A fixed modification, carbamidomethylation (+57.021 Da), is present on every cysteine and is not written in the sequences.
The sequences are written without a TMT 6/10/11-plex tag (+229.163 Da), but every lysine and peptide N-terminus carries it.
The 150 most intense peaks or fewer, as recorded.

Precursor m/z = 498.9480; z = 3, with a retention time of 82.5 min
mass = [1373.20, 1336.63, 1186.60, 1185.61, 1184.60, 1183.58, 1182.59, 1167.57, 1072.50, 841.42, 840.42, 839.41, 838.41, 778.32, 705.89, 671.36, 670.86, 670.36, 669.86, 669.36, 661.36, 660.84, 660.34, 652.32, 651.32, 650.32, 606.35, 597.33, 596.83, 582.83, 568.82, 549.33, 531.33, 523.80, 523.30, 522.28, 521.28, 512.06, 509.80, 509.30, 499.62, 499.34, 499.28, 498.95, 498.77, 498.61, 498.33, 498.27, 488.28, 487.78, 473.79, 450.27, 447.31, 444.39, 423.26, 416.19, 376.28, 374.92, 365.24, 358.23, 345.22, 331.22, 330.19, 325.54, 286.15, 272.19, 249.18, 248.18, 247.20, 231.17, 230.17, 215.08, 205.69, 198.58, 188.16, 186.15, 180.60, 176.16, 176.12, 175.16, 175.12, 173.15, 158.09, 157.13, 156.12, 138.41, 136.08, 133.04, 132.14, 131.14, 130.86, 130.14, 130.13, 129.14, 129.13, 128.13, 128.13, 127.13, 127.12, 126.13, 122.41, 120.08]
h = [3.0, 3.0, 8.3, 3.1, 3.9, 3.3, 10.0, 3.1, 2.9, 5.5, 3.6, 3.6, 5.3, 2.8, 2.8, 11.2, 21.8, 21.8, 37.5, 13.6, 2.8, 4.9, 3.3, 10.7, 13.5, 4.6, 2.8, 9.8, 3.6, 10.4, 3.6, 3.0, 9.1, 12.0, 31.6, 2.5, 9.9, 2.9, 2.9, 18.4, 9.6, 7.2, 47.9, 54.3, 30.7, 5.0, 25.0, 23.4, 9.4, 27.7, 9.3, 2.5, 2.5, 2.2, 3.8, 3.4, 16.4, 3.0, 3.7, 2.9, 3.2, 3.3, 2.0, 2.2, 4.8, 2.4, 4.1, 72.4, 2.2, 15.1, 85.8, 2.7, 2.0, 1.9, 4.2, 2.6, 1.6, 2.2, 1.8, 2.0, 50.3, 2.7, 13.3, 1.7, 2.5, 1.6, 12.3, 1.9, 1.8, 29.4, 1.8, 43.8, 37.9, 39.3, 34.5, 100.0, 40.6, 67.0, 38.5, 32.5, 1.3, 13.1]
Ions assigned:
175.12,y(1) +R
521.28,y(4) +AFQ
650.32,y(5) +E
568.82,y(7)++ +KE
423.26,b(3)++ +EKE
487.78,b(4)++ +E
523.30,b(5)++ +A
596.83,b(6)++ +F
158.09,y(1)-NH3
286.15,y(2)-NH3
331.22,a(1)
498.95,parent+++
120.08,Imm-F
230.17,intact tag
126.13,reporter
127.12,reporter
127.13,reporter
128.13,reporter
128.13,reporter
129.13,reporter
129.14,reporter
130.13,reporter
130.14,reporter
131.14,reporter
132.14,reporter M+1
176.12,y(1) M+1
231.17,intact tag M+1
488.28,b(4)++ M+1
499.28,parent+++ M+1
499.62,parent+++ M+2
523.80,b(5)++ M+1
Plausible peptides:
  EKEEAFQR - 98%
Modified residues: only the fixed ones; Theoretical neutral mass: 1493.8244 Da; Bond coverage: 6 of 7; Taxon: Homo sapiens; Precursor neutral mass: 1493.822 Da

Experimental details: Biological source: Homo sapiens. Sample details: material: lung tissue; clinical group: never-smoker lung adenocarcinoma without EGFR or ALK alteration; extract: tryptic peptides, high-pH reversed-phase fraction, global proteome; fraction: 3. Digestion: trypsin. Mass spectrometer: Q Exactive. Fragmentation method: HCD.